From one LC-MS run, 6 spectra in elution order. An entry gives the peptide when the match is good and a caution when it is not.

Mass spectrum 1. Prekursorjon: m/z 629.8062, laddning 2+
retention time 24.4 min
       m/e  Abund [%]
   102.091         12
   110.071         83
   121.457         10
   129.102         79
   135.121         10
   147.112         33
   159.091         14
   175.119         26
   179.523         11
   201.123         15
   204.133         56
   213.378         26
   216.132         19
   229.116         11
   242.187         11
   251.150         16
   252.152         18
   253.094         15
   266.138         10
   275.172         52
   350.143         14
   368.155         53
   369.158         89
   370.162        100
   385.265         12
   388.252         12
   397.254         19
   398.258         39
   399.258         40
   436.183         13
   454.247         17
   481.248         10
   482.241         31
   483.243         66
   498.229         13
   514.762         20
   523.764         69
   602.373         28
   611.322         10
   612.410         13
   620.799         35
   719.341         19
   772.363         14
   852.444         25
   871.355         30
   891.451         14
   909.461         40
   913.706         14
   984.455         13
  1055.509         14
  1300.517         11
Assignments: 110.071 -> imm H, 129.102 -> y1-H2O, 147.112 -> y1, 204.133 -> y2, 275.172 -> y3, 350.143 -> b3, 388.252 -> y4, 436.183 -> b8^2+, 514.762 -> y10-H2O^2+, 523.764 -> y10^2+, 620.799 -> prec-H2O^2+, 852.444 -> y8, 871.355 -> b8, 891.451 -> y9-H2O, 909.461 -> y9, 984.455 -> b9
Candidates: {"PDHGTAYEIAGK": "99%"}
Calculated mass: 1257.5990 Da; Error: -0.9 ppm; Backbone bonds with an ion: 7 of 11; Protein: 4-hydroxythreonine-4-phosphate dehydrogenase PdxA (pdxA, A0A223V4P6)

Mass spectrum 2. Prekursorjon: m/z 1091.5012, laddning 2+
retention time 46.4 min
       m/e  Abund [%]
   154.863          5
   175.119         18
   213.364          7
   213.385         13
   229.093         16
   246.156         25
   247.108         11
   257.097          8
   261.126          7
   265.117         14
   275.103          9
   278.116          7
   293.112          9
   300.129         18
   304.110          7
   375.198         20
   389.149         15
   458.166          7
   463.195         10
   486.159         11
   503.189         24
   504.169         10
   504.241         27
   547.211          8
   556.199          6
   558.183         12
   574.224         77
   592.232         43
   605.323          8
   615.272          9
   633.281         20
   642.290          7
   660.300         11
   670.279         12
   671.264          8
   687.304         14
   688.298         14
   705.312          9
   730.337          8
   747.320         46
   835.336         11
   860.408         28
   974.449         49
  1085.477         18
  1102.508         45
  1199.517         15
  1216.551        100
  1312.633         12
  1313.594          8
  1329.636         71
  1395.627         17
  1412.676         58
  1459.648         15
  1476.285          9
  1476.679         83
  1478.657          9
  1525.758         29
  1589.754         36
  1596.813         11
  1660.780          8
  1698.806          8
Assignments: 175.119 -> y1, 229.093 -> internal NN, 246.156 -> y2, 261.126 -> internal IM(+15.99), 265.117 -> a2, 275.103 -> b2-H2O, 293.112 -> b2, 300.129 -> internal NNA, 375.198 -> y3, 389.149 -> b3-H2O, 463.195 -> internal YNNA, 503.189 -> b4-H2O, 504.169 -> b4-NH3, 504.241 -> y4, 574.224 -> b5-H2O, 592.232 -> b5, 615.272 -> y5-H2O, 633.281 -> y5, 687.304 -> b6-H2O, 688.298 -> b6-NH3, 705.312 -> b6, 747.320 -> y6, 835.336 -> b7-NH3, 860.408 -> y7, 974.449 -> y8, 1085.477 -> y9-NH3, 1102.508 -> y9, 1199.517 -> y10-NH3, 1216.551 -> y10, 1329.636 -> y11, 1412.676 -> y12-CH4SO, 1459.648 -> y12-NH3, 1476.679 -> y12, 1525.758 -> y13-CH4SO, 1589.754 -> y13, 1660.780 -> y14
Candidates: {"EYNNAIM(+15.99)LNQNLNEEEAR selected as M+1": "99%"}
Calculated mass: 2179.9804 Da; Backbone bonds with an ion: 15 of 17; Protein: Cytochrome c, mono-and diheme variants (SAMN05192540_0922, A0A1H4KGI1)

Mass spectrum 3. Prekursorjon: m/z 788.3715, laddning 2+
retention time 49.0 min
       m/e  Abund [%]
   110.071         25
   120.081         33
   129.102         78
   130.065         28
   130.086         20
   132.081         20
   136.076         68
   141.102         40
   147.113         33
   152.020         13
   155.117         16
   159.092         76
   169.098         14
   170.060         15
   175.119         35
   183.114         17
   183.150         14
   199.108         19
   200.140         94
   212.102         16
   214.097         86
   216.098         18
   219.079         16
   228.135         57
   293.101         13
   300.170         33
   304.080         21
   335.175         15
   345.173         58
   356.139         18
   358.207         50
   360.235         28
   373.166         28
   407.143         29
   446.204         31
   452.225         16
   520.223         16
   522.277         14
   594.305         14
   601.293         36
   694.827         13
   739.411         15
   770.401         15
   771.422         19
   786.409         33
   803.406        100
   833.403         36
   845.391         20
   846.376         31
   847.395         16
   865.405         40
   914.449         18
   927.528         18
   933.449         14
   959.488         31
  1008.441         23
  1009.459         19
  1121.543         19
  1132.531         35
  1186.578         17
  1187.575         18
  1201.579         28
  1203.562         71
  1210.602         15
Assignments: 129.102 -> y1-H2O, 130.086 -> y1-NH3, 136.076 -> imm Y, 147.113 -> y1, 159.092 -> imm W, 345.173 -> a2, 358.207 -> y3, 373.166 -> b2, 446.204 -> internal PGYQ, 803.406 -> y7, 1132.531 -> y10, 1203.562 -> y11
Candidates: {"WWAGE(+14.02)EPGYQPNK": "25%", "WWAGEE(+14.02)PGYQPNK": "15%"}
These differ only in where the modification sits.

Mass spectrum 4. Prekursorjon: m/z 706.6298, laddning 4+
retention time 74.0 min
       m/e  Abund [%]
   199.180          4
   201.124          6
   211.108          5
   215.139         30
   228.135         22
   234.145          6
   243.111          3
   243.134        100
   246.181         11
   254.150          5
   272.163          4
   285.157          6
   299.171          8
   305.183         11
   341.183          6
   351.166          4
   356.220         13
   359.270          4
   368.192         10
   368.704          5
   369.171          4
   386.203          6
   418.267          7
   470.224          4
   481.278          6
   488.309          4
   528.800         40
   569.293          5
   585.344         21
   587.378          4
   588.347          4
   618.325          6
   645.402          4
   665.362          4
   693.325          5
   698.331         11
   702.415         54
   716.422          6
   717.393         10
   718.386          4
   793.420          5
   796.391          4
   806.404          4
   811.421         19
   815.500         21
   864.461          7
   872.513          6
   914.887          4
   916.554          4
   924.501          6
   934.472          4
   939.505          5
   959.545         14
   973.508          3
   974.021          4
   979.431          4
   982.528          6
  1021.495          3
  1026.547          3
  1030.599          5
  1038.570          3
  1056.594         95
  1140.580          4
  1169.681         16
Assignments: 201.124 -> y4-NH3^2+, 211.108 -> b2-NH3, 228.135 -> b2, 234.145 -> y2, 254.150 -> internal ASI-H2O, 272.163 -> internal ASI, 285.157 -> internal IGN, 299.171 -> b3, 305.183 -> y3, 368.192 -> b4-H2O, 386.203 -> b4, 418.267 -> y4, 481.278 -> b5-H2O, 693.325 -> internal PTEDHI, 702.415 -> y7, 815.500 -> y8, 916.554 -> y9, 974.021 -> y18-NH3^2+, 982.528 -> y18^2+, 1030.599 -> y10
Candidates: {"LNASIATTSPTEDHIIQNTIGNLLASK selected as M+1": "90%"}
Calculated mass: 2821.4822 Da; Backbone bonds with an ion: 11 of 26

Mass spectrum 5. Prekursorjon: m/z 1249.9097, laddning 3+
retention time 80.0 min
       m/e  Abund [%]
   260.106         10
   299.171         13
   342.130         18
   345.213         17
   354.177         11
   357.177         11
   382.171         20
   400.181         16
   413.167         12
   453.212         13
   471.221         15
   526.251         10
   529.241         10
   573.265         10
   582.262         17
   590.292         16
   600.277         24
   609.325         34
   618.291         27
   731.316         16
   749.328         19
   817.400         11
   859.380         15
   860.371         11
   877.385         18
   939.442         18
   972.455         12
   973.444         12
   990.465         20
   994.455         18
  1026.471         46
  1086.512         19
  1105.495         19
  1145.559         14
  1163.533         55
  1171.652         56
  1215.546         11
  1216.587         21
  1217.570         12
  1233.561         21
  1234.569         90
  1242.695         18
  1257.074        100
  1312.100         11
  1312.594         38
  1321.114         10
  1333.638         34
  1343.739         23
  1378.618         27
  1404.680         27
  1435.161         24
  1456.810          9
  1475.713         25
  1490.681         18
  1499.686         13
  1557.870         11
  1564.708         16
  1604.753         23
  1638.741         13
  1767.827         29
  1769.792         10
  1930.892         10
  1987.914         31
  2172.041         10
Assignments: 260.106 -> internal MQ, 342.130 -> internal PED, 345.213 -> y3, 357.177 -> internal QLD, 382.171 -> b5-H2O, 400.181 -> b5, 413.167 -> internal PEDA, 453.212 -> b6-H2O, 471.221 -> b6, 526.251 -> internal PEDAL, 573.265 -> y10-H2O^2+, 582.262 -> y10^2+, 590.292 -> a7, 600.277 -> b7-H2O, 609.325 -> y5, 618.291 -> b7, 731.316 -> b8-H2O, 749.328 -> b8, 859.380 -> b9-H2O, 860.371 -> b9-NH3, 877.385 -> b9, 939.442 -> y8, 972.455 -> b10-H2O, 973.444 -> b10-NH3, 990.465 -> b10, 994.455 -> y18^2+, 1026.471 -> y9, 1086.512 -> y20^2+, 1105.495 -> b11, 1163.533 -> y10, 1215.546 -> b12-H2O, 1233.561 -> b12, 1234.569 -> y11, 1257.074 -> y23^2+, 1312.100 -> y24-H2O^2+, 1312.594 -> b13-H2O, 1321.114 -> y24^2+, 1333.638 -> y12, 1378.618 -> y25^2+, 1404.680 -> y13, 1435.161 -> y26^2+, 1475.713 -> y14, 1490.681 -> y27-NH3^2+, 1564.708 -> y28^2+, 1604.753 -> y15, 1767.827 -> y16, 1930.892 -> y17, 1987.914 -> y18, 2172.041 -> y20
Candidates: {"GGLGDAFMQLDQPEDALGYYEAAVAHSTNDYTTPK selected as M+2": "99%"}
Calculated mass: 3744.6890 Da; Backbone bonds with an ion: 22 of 34

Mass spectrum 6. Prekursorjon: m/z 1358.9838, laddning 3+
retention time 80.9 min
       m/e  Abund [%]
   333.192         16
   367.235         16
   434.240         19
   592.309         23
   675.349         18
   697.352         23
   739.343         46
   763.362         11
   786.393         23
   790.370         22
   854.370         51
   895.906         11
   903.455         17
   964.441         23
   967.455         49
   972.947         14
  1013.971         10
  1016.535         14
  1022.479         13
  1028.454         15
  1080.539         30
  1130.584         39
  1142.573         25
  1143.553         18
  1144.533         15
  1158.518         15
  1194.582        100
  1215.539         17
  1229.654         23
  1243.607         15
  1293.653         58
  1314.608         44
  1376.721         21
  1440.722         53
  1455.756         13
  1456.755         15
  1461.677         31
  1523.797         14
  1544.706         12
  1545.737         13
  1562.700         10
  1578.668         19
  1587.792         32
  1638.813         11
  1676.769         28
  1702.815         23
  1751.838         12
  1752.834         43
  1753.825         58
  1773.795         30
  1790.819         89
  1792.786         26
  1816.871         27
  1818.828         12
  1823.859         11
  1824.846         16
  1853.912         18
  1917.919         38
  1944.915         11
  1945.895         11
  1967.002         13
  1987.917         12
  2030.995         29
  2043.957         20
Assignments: 333.192 -> y2, 367.235 -> internal PGVL, 434.240 -> y3, 592.309 -> y5, 675.349 -> y6-CH4SO, 739.343 -> y6, 763.362 -> b7, 790.370 -> y7-CH4SO, 854.370 -> y7, 895.906 -> b17^2+, 903.455 -> y8-CH4SO, 964.441 -> b19-NH3^2+, 967.455 -> y8, 972.947 -> b19^2+, 1013.971 -> b20-NH3^2+, 1016.535 -> y9-CH4SO, 1022.479 -> b20^2+, 1080.539 -> y9, 1130.584 -> y10-CH4SO, 1142.573 -> y20^2+, 1158.518 -> b11, 1194.582 -> y10, 1215.539 -> b12, 1229.654 -> y11-CH4SO, 1293.653 -> y11, 1314.608 -> b13, 1376.721 -> y12-CH4SO, 1440.722 -> y12, 1461.677 -> b14, 1523.797 -> y13-CH4SO, 1544.706 -> b15-H2O, 1545.737 -> b29-NH3^2+, 1587.792 -> y13, 1638.813 -> y14-CH4SO, 1676.769 -> b16, 1702.815 -> y14, 1773.795 -> b17-NH3, 1790.819 -> b17, 1816.871 -> y15, 1853.912 -> y16-CH4SO, 1917.919 -> y16, 1967.002 -> y17-CH4SO, 2030.995 -> y17, 2043.957 -> b20
Candidates: {"VLGTNYDGSNHGVFTNNPGVLTNDFFVNLLDM(+15.99)GTTWK selected as M+1": "99%"}
Calculated mass: 4072.9265 Da; Backbone bonds with an ion: 23 of 36

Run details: The biological material was derived from Maribacter sp. MAR_2009_72. Sample details: strain: MAR_2009_72 (DSM 29384); material: cells; medium: HaHa_100V with 0.3 g/L casamino acids; treatment: galactose; dose: 2 g/L; time: harvest at OD600 0.25. Cleaved with trypsin. Instrument: Q Exactive HF, HCD.